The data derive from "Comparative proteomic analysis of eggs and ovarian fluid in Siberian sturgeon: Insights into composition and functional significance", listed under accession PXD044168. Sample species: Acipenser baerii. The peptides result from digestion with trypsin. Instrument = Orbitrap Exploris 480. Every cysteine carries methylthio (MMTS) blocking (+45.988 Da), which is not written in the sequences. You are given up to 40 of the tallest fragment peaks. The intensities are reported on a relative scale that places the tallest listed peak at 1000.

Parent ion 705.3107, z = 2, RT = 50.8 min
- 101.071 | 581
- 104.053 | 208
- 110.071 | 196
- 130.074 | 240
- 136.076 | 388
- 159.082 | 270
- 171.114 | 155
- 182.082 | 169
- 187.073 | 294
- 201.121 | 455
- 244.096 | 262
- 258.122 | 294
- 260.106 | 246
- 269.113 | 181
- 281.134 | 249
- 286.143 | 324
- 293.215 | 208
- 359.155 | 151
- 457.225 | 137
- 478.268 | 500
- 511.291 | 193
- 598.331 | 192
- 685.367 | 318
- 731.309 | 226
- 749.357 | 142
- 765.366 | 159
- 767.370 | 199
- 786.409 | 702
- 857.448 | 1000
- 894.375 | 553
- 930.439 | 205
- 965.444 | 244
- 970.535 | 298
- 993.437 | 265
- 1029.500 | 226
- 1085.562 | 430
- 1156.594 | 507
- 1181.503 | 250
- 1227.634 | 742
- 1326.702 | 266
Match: DIGMVYAQHCAR (probable)
Chemical formula: C58H92N18O17S3
Theoretical neutral mass: 1408.6050 Da
Share of listed intensity explained: 27%
Bond coverage: 5 of 11
Protein match: Vitellogenin (EOD39_12989, A0A662YPP2)
Precursor neutral mass: 1408.607 Da
Residues whose order the peaks leave open: D1-I2, A7-R12
Assigned peaks: 101.071 Q immonium, 104.053 M immonium, 110.071 H immonium, 136.076 Y immonium, 201.121 a2, 286.143 b3, 731.309 y6, 894.375 y7, 993.437 y8, 1181.503 y10
Apparently also in the isolation window: ADQDTMQVAADIATSSHVQK [z=3] - 187.073 b2, 598.331 y5, 685.367 y6, 786.409 y7, 857.448 y8, 970.535 y9, 1085.562 y10, 1156.594 y11, 1227.634 y12, 1326.702 y13